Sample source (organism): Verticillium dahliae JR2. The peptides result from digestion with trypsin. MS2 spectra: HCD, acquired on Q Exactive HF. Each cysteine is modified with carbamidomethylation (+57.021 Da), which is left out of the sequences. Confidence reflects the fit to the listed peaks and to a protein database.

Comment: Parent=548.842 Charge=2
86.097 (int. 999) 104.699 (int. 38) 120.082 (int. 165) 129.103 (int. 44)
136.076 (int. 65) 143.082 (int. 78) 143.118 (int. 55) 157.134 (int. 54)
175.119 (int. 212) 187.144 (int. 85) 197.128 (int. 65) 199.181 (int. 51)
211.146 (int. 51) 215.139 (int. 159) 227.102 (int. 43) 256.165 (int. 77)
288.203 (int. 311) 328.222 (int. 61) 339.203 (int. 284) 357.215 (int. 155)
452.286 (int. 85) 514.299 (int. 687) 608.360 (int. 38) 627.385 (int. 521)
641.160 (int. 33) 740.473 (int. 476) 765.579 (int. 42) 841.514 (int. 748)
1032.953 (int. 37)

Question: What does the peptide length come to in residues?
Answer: It contains 10 residues.

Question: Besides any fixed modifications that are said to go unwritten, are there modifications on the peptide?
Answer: No.

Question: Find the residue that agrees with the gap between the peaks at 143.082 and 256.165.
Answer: The peaks are 113.083 apart, matching leucine or isoleucine (L/I) with residue mass 113.084.

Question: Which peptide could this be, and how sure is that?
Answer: AAITLLPELR
Assignment confidence: almost certain, 99%
Runners-up: none

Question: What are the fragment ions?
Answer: 86.097 = imm. L/I | 143.082 = b2 | 175.119 = y1 | 187.144 = internal IT-CO | 197.128 = internal IT-H2O | 211.146 = internal LP | 215.139 = internal IT | 227.102 = internal PE | 256.165 = b3 | 288.203 = y2 | 328.222 = internal ITL | 339.203 = b4-H2O | 357.215 = b4 | 452.286 = b5-H2O | 514.299 = y4 | 627.385 = y5 | 740.473 = y6 | 841.514 = y7

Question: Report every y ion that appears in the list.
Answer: y1, y2, y4, y5, y6 and y7.

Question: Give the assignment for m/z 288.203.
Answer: m/z 288.203, ion y2, the last 2 residues (LR), charge 1+.

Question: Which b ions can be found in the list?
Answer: b2, b3 and b4.

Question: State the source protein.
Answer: Uncharacterized protein (BJF96_g5210, A0AA45ALQ2), residues 374 to 383 (shared; other genes: 1).